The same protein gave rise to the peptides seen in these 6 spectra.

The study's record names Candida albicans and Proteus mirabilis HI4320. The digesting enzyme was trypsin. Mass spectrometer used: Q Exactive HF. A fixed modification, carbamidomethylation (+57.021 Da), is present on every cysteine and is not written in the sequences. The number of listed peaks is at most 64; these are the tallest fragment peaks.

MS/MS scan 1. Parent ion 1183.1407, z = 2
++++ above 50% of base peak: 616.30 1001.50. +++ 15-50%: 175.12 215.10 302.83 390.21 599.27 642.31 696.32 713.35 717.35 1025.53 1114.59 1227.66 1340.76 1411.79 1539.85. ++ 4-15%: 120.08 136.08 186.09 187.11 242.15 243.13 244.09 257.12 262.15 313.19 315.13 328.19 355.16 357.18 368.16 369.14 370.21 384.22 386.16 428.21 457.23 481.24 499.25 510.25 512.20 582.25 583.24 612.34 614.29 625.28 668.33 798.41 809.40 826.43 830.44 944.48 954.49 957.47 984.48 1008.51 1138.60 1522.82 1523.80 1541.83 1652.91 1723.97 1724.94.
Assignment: DVIENAALQALIIGNLTPEQSR
Posterior probability: 99%
Peak identities:
175.12 y1
186.09 int(NA)
187.11 a2
215.10 b2
242.15 int(LQ)
243.13 int(IE)
244.09 int(EN)
257.12 int(NAA)
262.15 y2
313.19 int(ALQ)
315.13 int(ENA)
328.19 b3
357.18 int(IEN)
370.21 int(NAAL)
384.22 int(AALQ)
386.16 int(ENAA)
390.21 y3
428.21 int(IENA)
457.23 b4
599.27 y5-NH3
616.30 y5
625.28 b6-NH3
642.31 b6
696.32 b7-NH3
713.35 b7
717.35 y6
809.40 b8-NH3
826.43 b8
830.44 y7
944.48 y8
954.49 b9
984.48 y9-NH3
1001.50 y9
1008.51 b10-NH3
1025.53 b10
1114.59 y10
1227.66 y11
1340.76 y12
1411.79 y13
1522.82 y14-NH3
1539.85 y14
1723.97 y16

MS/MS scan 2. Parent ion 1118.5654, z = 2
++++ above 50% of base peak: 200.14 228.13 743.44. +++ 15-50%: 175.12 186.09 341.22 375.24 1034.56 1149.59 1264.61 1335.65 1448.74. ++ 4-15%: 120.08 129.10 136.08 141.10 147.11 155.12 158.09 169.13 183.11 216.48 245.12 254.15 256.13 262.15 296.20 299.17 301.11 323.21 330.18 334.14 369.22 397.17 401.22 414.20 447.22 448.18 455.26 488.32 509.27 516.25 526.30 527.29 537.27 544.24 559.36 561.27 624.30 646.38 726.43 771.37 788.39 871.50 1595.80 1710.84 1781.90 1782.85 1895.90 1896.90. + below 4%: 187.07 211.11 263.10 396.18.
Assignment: NILNADFIADDYQPSAILSR
Posterior probability: 99%
Peak identities:
120.08 immonium F
136.08 immonium Y
158.09 y1-NH3
175.12 y1
186.09 int(NA)
187.07 int(AD)
200.14 a2
211.11 b2-NH3
228.13 b2
245.12 y2-NH3
256.13 int(PSA)
262.15 y2
263.10 int(DF)
299.17 int(LNA)
301.11 int(NAD)
323.21 b3-H2O
334.14 int(ADF)
341.22 b3
369.22 int(PSAI)
375.24 y3
414.20 int(LNAD)
447.22 int(ADFI)
448.18 int(NADF)
455.26 b4
488.32 y4
509.27 b5-NH3
526.30 b5
559.36 y5
624.30 b6-NH3
646.38 y6
743.44 y7
771.37 b7-NH3
788.39 b7
871.50 y8
1034.56 y9
1149.59 y10
1264.61 y11
1335.65 y12
1448.74 y13
1595.80 y14
1710.84 y15
1895.90 y17
1896.90 y17 isotope

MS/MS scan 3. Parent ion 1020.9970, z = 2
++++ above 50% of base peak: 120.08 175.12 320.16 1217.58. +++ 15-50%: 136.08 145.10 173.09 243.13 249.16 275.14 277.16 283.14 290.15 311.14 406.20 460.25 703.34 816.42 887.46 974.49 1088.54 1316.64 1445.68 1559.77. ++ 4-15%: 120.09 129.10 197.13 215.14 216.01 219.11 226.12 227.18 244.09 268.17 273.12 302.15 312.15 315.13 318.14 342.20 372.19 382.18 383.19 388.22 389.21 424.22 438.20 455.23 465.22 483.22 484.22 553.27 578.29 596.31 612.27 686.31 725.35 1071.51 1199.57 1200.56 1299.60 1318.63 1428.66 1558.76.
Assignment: TAFYLEVENSAINEAVDR
Posterior probability: 99%
Peak identities:
120.08 immonium F
136.08 immonium Y
145.10 a2
173.09 b2
175.12 y1
215.14 int(LE-CO)
219.11 int(AF)
243.13 int(LE)
244.09 int(EN)
249.16 int(YL-CO)
273.12 y2-NH3
277.16 int(YL)
283.14 int(FY-CO)
290.15 y2
302.15 b3-H2O
311.14 int(FY)
315.13 int(NEA)
320.16 b3
342.20 int(LEV)
372.19 y3-NH3
382.18 int(AFY)
389.21 y3
406.20 int(YLE)
424.22 int(FYL)
455.23 a4
460.25 y4
465.22 b4-H2O
483.22 b4
553.27 int(FYLE)
578.29 b5-H2O
596.31 b5
686.31 y6-NH3
703.34 y6
725.35 b6
816.42 y7
887.46 y8
974.49 y9
1071.51 y10-NH3
1088.54 y10
1199.57 y11-H2O
1200.56 y11-NH3
1217.58 y11
1299.60 y12-NH3
1316.64 y12
1428.66 y13-NH3
1445.68 y13
1558.76 y14
1559.77 y14 isotope

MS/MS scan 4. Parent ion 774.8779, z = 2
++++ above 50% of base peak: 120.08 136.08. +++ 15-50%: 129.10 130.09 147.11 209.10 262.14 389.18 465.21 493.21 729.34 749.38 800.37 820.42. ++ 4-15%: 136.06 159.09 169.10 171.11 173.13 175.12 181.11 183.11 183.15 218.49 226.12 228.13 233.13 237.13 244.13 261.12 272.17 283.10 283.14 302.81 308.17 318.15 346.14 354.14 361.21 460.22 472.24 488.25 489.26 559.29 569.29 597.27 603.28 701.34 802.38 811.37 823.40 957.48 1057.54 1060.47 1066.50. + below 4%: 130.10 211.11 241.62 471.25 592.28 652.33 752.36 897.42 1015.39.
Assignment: [Gln->pyro-Glu]-QAYFVHAPYQVDK
Posterior probability: 99%
Peak identities:
120.08 immonium F
129.10 y1-H2O
130.09 y1-NH3
136.08 immonium Y
147.11 y1
169.10 int(AP)
181.11 int(HA-CO)
209.10 int(HA)
228.13 int(QV)
233.13 int(PY-CO)
237.13 int(VH)
244.13 y2-H2O
261.12 int(PY)
262.14 y2
318.15 a3
346.14 b3
361.21 y3
389.18 int(PYQ)
460.22 int(APYQ)
465.21 a4
471.25 y4-H2O
472.24 y4-NH3
489.26 y4
493.21 b4
592.28 b5
603.28 int(PYQVD)
652.33 y5
701.34 a6
729.34 b6
749.38 y6
800.37 b7
820.42 y7
897.42 b8
957.48 y8
1060.47 b9

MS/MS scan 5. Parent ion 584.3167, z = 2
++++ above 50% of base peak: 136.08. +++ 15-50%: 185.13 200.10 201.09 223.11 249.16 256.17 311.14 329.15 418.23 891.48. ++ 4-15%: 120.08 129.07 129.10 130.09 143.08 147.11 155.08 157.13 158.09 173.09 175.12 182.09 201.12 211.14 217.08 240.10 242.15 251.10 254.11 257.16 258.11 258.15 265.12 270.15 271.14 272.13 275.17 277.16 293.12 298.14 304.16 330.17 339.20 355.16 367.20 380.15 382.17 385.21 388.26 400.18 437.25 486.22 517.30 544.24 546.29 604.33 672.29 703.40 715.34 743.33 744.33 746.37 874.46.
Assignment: IYSTVSELQK
Posterior probability: 99%
Peak identities:
129.10 y1-H2O
130.09 y1-NH3
136.08 immonium Y
147.11 y1
249.16 a2
257.16 y2-H2O
258.15 y2-NH3
275.17 y2
277.16 b2
330.17 int(SEL)
388.26 y3
517.30 y4
546.29 b5-H2O
604.33 y5
703.40 y6
874.46 y8-NH3
891.48 y8
Further peaks fit a co-eluting peptide: REEEQAMQAEIEER, charge 3, m/z 583.27; its peaks: y1 175.12, y2 304.16, b4 544.24, b5 672.29, b6 743.33, y6 746.37

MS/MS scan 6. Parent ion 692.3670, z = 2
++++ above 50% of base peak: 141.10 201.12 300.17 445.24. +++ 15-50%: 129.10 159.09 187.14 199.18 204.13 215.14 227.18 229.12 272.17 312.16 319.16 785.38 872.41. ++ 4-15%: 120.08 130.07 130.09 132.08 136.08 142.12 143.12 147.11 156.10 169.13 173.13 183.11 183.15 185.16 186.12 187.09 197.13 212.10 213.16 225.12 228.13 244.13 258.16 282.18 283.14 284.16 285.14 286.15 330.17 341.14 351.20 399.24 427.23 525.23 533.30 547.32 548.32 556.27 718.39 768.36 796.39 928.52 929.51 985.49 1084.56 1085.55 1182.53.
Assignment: IWVISPNEPSNK
Posterior probability: 99%
Peak identities:
129.10 y1-H2O
130.09 y1-NH3
147.11 y1
159.09 immonium W
244.13 y2-NH3
272.17 a2
300.17 b2
341.14 int(PNE)
399.24 b3
427.23 y4-H2O
445.24 y4
556.27 y5-H2O
768.36 y7-NH3
785.38 y7
872.41 y8
985.49 y9
1084.56 y10

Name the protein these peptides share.
Protease 3 (ptrA, B4F2F8, Proteus mirabilis).

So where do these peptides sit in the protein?
TAFYLEVENSAINEAVDR (128-145), NILNADFIADDYQPSAILSR (427-446), IWVISPNEPSNK (457-468), QAYFVHAPYQVDK (469-481), DVIENAALQALIIGNLTPEQSR (694-715), IYSTVSELQK (944-953).

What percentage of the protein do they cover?
95 out of 962 residues (10%).